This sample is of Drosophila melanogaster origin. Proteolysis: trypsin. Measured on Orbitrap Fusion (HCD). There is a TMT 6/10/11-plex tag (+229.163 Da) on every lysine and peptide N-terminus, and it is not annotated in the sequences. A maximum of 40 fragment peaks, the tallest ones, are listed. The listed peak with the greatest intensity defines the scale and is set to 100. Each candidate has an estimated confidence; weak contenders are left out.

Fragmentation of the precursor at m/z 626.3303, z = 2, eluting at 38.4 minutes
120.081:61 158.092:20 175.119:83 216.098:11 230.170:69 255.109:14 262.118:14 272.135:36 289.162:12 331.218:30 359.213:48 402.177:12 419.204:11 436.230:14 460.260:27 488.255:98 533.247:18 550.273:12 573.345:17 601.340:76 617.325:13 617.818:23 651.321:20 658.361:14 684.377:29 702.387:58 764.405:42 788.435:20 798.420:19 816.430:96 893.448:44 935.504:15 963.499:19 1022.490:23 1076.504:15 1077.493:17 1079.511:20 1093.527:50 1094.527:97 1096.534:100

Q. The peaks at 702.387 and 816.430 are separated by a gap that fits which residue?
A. They sit 114.043 apart, and that matches asparagine (N) (residue mass 114.043).

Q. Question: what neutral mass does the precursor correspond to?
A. The calculation (m/z − 1.00728) × 2 returns 1250.646 Da.

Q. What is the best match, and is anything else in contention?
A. EELTNFNR
How sure: firm

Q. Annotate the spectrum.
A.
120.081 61 imm(F)
158.092 20 y1-NH3
175.119 83 y1
216.098 11 int. TN
230.170 69 intact tag
255.109 14 ?
262.118 14 int. NF
272.135 36 y2-NH3
289.162 12 y2
331.218 30 a1
359.213 48 b1
402.177 12 ?
419.204 11 y3-NH3
436.230 14 y3
460.260 27 a2
488.255 98 b2
533.247 18 y4-NH3
550.273 12 y4
573.345 17 a3
601.340 76 b3
617.325 13 precursor-H2O 2+
617.818 23 precursor-NH3 2+
651.321 20 y5
658.361 14 ?
684.377 29 b4-H2O
702.387 58 b4
764.405 42 y6
788.435 20 a5
798.420 19 b5-H2O
816.430 96 b5
893.448 44 y7
935.504 15 a6
963.499 19 b6
1022.490 23 ?
1076.504 15 ?
1077.493 17 ?
1079.511 20 ?
1093.527 50 ?
1094.527 97 ?
1096.534 100 ?

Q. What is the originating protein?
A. IP14104p (CG11245, Q1EBZ4), residues 240 to 247 (other genes whose proteins hold it: 1).

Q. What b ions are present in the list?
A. b1, b2, b3, b4, b5 and b6.

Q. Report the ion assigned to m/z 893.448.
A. The peak at m/z 893.448 belongs to y7, i.e. the last 7 residues (ELTNFNR), charge 1+.

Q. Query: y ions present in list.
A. y1, y2, y3, y4, y5, y6 and y7.